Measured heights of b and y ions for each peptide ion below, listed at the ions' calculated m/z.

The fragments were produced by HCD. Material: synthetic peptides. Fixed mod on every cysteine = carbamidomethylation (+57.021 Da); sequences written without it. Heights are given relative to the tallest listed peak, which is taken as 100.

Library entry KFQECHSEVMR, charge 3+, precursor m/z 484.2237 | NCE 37
175.119 ... 39 <y1>
276.171 ... 3 <b2>
306.159 ... 13 <y2>
379.684 ... 20 <y6^2+>
404.229 ... 2 <b3>
405.228 ... 27 <y3>
415.684 ... 4 <b6^2+>
459.700 ... 13 <y7^2+>
524.221 ... 5 <y8^2+>
533.272 ... 3 <b4>
534.270 ... 36 <y4>
588.250 ... 3 <y9^2+>
621.302 ... 100 <y5>
661.784 ... 10 <y10^2+>
693.302 ... 4 <b5>
758.361 ... 38 <y6>
918.392 ... 30 <y7>
1047.435 ... 32 <y8>

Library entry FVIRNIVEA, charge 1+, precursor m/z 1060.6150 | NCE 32
247.144 ... 41 <b2>
516.329 ... 97 <b4>
630.372 ... 46 <b5>
842.525 ... 22 <b7>
971.567 ... 100 <b8>

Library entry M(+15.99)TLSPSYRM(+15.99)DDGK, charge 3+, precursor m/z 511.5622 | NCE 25
147.113 ... 7 <y1>
204.134 ... 36 <y2>
249.090 ... 29 <b2>
319.161 ... 8 <y3>
362.174 ... 10 <b3>
494.214 ... 3 <y8^2+>
542.740 ... 77 <y9^2+>
586.256 ... 97 <y10^2+>
642.798 ... 100 <y11^2+>
693.322 ... 27 <y12^2+>

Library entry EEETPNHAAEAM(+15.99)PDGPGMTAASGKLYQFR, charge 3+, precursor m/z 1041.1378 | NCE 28
175.119 ... 32 <y1>
259.092 ... 14 <b2>
322.187 ... 10 <y2>
388.135 ... 9 <b3>
450.246 ... 11 <y3>
535.293 ... 12 <y9^2+>
570.812 ... 18 <y10^2+>
590.249 ... 11 <b11^2+>
613.309 ... 31 <y4>
621.336 ... 22 <y11^2+>
686.856 ... 9 <y12^2+>
726.393 ... 36 <y5>
763.893 ... 54 <y14^2+>
792.404 ... 100 <y15^2+>
837.337 ... 18 <b7>
854.488 ... 12 <y6>
898.443 ... 74 <y17^2+>
908.374 ... 20 <b8>
911.510 ... 38 <y7>
979.412 ... 25 <b9>
991.399 ... 10 <b19^2+>
998.542 ... 60 <y8>
1069.579 ... 53 <y9>
1072.001 ... 14 <y20^2+>
1107.520 ... 9 <y21^2+>
1108.454 ... 29 <b10>
1140.616 ... 50 <y10>
1143.038 ... 11 <y22^2+>
1179.491 ... 36 <b11>
1241.664 ... 75 <y11>
1326.527 ... 55 <b12>
1400.613 ... 11 <b27^2+>
1526.778 ... 12 <y14>
1538.606 ... 10 <b14>
1583.800 ... 16 <y15>
1795.880 ... 14 <y17>

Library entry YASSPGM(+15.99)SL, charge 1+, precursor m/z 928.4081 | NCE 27
219.134 ... 1 <y2>
235.108 ... 1 <b2>
322.140 ... 1 <b3>
366.169 ... 4 <y3>
409.172 ... 1 <b4>
423.191 ... 2 <y4>
506.225 ... 1 <b5>
520.244 ... 100 <y5>
563.246 ... 1 <b6>
607.276 ... 14 <y6>
694.308 ... 4 <y7>
710.281 ... 3 <b7>
765.345 ... 1 <y8>
797.313 ... 2 <b8>

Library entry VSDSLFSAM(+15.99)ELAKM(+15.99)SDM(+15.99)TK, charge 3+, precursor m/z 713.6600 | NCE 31
147.113 ... 16 <y1>
187.108 ... 50 <b2>
302.135 ... 18 <b3>
389.167 ... 19 <b4>
395.196 ... 19 <y3>
472.215 ... 5 <y8^2+>
502.251 ... 5 <b5>
597.255 ... 7 <y5>
666.796 ... 8 <y11^2+>
702.314 ... 22 <y12^2+>
744.290 ... 8 <y6>
745.830 ... 68 <y13^2+>
819.365 ... 100 <y14^2+>
872.385 ... 17 <y7>
875.907 ... 25 <y15^2+>
919.423 ... 17 <y16^2+>
943.422 ... 20 <y8>
976.936 ... 27 <y17^2+>
1020.452 ... 30 <y18^2+>
1056.506 ... 8 <y9>
1185.549 ... 7 <y10>

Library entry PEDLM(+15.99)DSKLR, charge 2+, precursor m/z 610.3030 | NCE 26
175.119 ... 36 <y1>
227.103 ... 59 <b2>
288.203 ... 15 <y2>
342.130 ... 65 <b3>
439.742 ... 7 <y7^2+>
455.214 ... 28 <b4>
497.255 ... 67 <y8^2+>
503.330 ... 48 <y4>
561.777 ... 47 <y9^2+>
602.249 ... 22 <b5>
618.357 ... 48 <y5>
717.276 ... 26 <b6>
765.392 ... 50 <y6>
878.476 ... 44 <y7>
932.403 ... 6 <b8>
993.503 ... 100 <y8>
1045.487 ... 8 <b9>
1122.546 ... 32 <y9>

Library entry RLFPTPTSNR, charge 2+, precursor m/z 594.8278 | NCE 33
175.119 ... 98 <y1>
270.192 ... 19 <b2>
386.701 ... 13 <y7^2+>
417.261 ... 29 <b3>
574.294 ... 39 <y5>
615.361 ... 71 <b5>
675.342 ... 23 <y6>
772.395 ... 100 <y7>
813.462 ... 21 <b7>
900.494 ... 22 <b8>
919.463 ... 69 <y8>
1014.537 ... 56 <b9>
1032.547 ... 80 <y9>